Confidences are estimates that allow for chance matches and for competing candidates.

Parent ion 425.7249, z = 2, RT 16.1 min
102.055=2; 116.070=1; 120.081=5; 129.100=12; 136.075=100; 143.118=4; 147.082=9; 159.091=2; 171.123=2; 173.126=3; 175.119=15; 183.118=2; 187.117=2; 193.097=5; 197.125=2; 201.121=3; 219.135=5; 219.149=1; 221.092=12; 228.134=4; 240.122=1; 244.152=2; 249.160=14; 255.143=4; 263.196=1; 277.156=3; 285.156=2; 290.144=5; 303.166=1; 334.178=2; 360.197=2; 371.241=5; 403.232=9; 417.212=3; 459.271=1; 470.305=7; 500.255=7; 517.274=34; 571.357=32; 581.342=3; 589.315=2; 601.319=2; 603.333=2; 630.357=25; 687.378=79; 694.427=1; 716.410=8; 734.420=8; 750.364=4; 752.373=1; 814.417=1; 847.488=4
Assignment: YGLNIDR
ID confidence: confident
Modified residues: none
Formula: C37H59N11O12
Mass error: +0.9 ppm
Share of listed intensity explained: 63%
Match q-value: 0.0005
Order not fixed by the main ion series: none
Peak identities: 175.119 -> y1 | 290.144 -> y2 | 403.232 -> y3 | 517.274 -> y4 | 630.357 -> y5 | 687.378 -> y6 | 221.092 -> b2 | 334.178 -> b3 | 193.097 -> a2 | 417.212 -> precursor-NH3(2+) | 228.134 -> int LN | 285.156 -> int GLN | 136.075 -> Y immonium
Probably mixed in: LYTVVPR/2 at m/z 424.26, with 277.156 -> b2 | 371.241 -> y3 | 470.305 -> y4 | 571.357 -> y5 | 734.420 -> y6

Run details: Peptides were produced with trypsin as the protease.